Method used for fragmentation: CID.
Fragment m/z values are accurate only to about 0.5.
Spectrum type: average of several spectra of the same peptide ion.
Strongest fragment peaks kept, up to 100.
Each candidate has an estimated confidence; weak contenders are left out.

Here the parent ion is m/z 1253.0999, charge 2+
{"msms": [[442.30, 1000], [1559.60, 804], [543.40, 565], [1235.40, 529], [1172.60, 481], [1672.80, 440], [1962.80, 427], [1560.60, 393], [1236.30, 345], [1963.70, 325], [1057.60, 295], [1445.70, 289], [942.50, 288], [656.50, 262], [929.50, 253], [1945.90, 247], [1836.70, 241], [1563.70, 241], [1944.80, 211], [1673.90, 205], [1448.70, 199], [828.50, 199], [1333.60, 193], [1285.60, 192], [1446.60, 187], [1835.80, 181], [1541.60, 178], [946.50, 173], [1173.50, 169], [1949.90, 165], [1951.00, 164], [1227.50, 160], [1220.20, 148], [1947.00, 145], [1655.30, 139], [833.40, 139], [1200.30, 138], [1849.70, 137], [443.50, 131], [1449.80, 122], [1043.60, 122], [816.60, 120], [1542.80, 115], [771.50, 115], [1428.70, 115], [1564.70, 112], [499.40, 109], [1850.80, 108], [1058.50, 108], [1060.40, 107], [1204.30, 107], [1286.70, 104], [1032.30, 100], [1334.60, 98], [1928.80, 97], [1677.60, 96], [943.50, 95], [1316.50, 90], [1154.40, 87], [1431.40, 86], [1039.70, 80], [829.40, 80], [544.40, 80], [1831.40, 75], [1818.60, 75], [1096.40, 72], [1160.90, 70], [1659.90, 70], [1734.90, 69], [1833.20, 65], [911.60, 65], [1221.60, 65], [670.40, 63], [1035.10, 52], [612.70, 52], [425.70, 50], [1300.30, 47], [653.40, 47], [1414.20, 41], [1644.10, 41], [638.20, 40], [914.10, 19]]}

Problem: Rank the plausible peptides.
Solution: ALEELNYLNC[Carbamidomethyl]LDDNGDLTPLGR (0.99)

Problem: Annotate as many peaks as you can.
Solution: 442.30 y4 | 1559.60 y14 | 543.40 y5 | 1172.60 y11 | 1672.80 y15 | 1962.80 b17 | 1560.60 y14 13C | 1963.70 b17 13C | 1057.60 y10 | 1445.70 y13 | 942.50 y9 | 656.50 y6 | 929.50 b8-NH3 | 1836.70 y16 13C | 1563.70 b13 | 1944.80 b17-H2O | 1673.90 y15 13C | 1448.70 b12 | 828.50 y8 | 1333.60 b11 | 1285.60 y12 | 1446.60 y13 13C | 1835.80 y16 | 946.50 b8 | 1173.50 y11 13C | 1949.90 y17 | 1951.00 y17 13C | 833.40 b7 | 1849.70 b16 | 1449.80 b12 13C | 1043.60 b9-NH3 | 771.50 y7 | 1428.70 y13-NH3 | 1564.70 b13 13C | 1850.80 b16 13C | 1058.50 y10 13C | 1286.70 y12 13C | 1032.30 y18(2+) | 1334.60 b11 13C | 943.50 y9 13C | 829.40 y8 13C | 544.40 y5 13C | 1096.40 y19(2+) | 1659.90 b14-H2O | 1734.90 b15 | 670.40 b6 | 653.40 b6-NH3

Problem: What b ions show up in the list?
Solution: b6, b7, b8, b11, b12, b13, b15, b16 and b17.

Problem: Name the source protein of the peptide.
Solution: Probable pre-mRNA-splicing factor ATP-dependent RNA helicase prp43 (prp43, O42945), residues 476 to 497.

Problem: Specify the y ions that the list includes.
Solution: y4, y5, y6, y7, y8, y9, y10, y11, y12, y13, y14, y15, y16, y17, y18 and y19.